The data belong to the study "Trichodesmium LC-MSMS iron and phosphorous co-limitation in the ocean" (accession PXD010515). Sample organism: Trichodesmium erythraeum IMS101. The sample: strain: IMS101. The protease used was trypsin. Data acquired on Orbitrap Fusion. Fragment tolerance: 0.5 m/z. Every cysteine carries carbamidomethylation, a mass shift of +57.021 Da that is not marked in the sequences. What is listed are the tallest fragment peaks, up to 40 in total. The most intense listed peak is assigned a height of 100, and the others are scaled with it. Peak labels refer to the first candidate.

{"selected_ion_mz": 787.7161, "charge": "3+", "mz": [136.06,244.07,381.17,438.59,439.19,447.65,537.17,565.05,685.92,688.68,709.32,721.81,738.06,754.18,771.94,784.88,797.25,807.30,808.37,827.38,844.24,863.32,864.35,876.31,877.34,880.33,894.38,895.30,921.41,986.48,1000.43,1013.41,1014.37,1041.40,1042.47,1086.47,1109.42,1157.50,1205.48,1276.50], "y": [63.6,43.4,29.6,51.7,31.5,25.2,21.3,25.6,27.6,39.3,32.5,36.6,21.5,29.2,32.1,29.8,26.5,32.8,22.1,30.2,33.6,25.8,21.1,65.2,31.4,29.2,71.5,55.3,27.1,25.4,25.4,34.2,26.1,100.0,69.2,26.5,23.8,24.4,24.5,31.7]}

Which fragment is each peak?
imm. Y at 136.06; y2 at 244.07; y3 at 381.17; b9(2+) at 447.65; a5 at 537.17; b13(2+) at 688.68; b8 at 807.30; b8 iso1 at 808.37; y7 at 827.38; y16(2+) at 863.32; b9 at 894.38; a10 at 1013.41; b10 at 1041.40; b10 iso1 at 1042.47; y10 at 1086.47; y11 at 1157.50

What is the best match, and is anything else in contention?
(pyro)-QRPEAAGNSFYATGTSM(ox)VLHPK - 99%

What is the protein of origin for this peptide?
Oxygen-dependent coproporphyrinogen-III oxidase (hemF, Q116P7), residues 93 to 114.

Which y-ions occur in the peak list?
y2, y3, y7, y10, y11 and y16.